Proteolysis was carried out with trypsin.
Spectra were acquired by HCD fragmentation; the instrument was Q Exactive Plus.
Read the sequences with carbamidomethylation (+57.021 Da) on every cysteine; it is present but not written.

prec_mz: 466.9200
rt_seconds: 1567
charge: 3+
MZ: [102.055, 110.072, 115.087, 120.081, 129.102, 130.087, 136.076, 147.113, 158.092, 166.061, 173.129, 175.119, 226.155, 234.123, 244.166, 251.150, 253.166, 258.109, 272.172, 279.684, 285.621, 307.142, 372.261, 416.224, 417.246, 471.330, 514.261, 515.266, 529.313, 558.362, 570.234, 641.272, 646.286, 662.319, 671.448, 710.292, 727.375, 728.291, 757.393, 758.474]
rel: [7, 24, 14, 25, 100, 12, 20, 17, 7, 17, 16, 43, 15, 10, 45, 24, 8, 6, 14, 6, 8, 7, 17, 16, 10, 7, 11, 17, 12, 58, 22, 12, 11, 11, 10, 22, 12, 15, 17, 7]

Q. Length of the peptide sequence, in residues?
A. Residues: 13.

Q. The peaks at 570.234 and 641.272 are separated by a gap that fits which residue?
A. Between the peaks lies a gap of 71.038, matching alanine (A), for which the residue mass is 71.037.

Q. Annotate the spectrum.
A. 147.113: y1 | 244.166: y2 | 372.261: y3 | 471.330: y4 | 558.362: y5 | 279.684: y5(2+) | 671.448: y6 | 758.474: y7 | 251.150: b2 | 570.234: b5 | 285.621: b5(2+) | 641.272: b6 | 129.102: y1-H2O | 130.087: y1-NH3 | 226.155: y2-H2O | 710.292: b7-H2O | 110.072: imm(H)

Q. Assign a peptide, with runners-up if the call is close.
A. IHGM(+15.99)DASISVKPK - high, 99%

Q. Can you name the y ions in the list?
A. y1, y2, y3, y4, y5, y6 and y7.

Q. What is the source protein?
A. Intermembrane lipid transfer protein VPS13C (VPS13C, Q709C8), residues 1624 to 1636.